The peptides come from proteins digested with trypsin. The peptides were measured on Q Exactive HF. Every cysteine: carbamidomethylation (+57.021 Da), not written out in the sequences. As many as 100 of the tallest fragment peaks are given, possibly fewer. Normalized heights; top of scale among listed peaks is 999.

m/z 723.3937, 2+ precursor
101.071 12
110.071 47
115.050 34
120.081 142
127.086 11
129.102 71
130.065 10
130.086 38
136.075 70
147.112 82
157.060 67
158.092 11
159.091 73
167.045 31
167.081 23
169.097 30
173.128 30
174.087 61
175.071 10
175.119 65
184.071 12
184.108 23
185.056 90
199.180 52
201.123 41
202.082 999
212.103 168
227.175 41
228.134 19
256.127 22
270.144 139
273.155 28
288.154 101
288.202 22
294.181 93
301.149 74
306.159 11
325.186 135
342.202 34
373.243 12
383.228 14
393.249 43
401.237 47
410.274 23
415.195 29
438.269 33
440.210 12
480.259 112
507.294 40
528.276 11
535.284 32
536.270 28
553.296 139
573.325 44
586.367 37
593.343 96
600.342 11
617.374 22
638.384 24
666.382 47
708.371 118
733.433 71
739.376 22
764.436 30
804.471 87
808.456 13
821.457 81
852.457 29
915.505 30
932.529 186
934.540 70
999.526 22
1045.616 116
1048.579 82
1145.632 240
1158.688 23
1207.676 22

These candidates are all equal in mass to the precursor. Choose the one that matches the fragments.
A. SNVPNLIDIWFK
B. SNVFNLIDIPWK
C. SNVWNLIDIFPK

SNVPNLIDIWFK, listed as A. The counts of b and y ions that match are 12 for A, 5 for B and 5 for C.

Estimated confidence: 99%
Assigned peaks: y_1 147.11; y_2 294.18; y_3 480.26; y_4 593.34; y_5 708.37; y_6 821.46; y_7 934.54; y_8 1048.58; y_9 1145.63; y_9^2 573.33; b_2 202.08; b_3 301.15; y_1-H2O 129.10; y_1-NH3 130.09; b_2-H2O 184.07; b_2-NH3 185.06; a_2 174.09; a_3 273.16; int. PN-CO 184.11; int. LI-CO 199.18; int. PN 212.10; int. LI 227.18; int. NL 228.13; int. PNL 325.19; int. LID 342.20; int. DIW 415.20; int. PNLI 438.27; int. IDIW 528.28; int. PNLID 553.30; int. PNLIDI 666.38; F immonium 120.08; W immonium 159.09